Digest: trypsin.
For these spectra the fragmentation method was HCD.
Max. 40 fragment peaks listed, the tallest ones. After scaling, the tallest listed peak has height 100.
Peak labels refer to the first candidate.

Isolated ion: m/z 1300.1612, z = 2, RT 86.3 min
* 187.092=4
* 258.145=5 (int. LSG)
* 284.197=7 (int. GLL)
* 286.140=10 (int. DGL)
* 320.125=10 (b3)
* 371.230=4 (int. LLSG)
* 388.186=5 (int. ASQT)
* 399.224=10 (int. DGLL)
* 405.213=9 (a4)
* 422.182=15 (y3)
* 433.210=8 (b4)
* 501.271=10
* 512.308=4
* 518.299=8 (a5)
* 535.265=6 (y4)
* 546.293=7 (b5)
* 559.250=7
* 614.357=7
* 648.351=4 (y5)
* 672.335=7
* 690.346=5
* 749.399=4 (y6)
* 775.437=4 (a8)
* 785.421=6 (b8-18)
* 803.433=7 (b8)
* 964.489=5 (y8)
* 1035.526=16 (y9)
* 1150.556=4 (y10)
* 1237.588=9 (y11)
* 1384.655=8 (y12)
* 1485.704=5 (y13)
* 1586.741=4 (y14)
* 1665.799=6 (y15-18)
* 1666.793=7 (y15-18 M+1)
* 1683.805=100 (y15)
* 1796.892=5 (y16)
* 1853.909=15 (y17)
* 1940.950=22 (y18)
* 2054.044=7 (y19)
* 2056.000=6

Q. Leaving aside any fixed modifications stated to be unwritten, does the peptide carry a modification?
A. Yes. Modification list: carbamidomethylation on C23.

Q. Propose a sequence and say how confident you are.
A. FDGLLLSGLPTTFSDASQTLISC[+57.0215]R
Assignment confidence: secure

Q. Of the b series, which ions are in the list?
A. b3, b4, b5 and b8.

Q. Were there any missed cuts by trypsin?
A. Zero.

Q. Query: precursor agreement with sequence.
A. The calculated m/z equals 1300.1573; accordingly, the error equals +3.0 ppm.

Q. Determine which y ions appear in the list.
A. y3, y4, y5, y6, y8, y9, y10, y11, y12, y13, y14, y15, y16, y17, y18 and y19.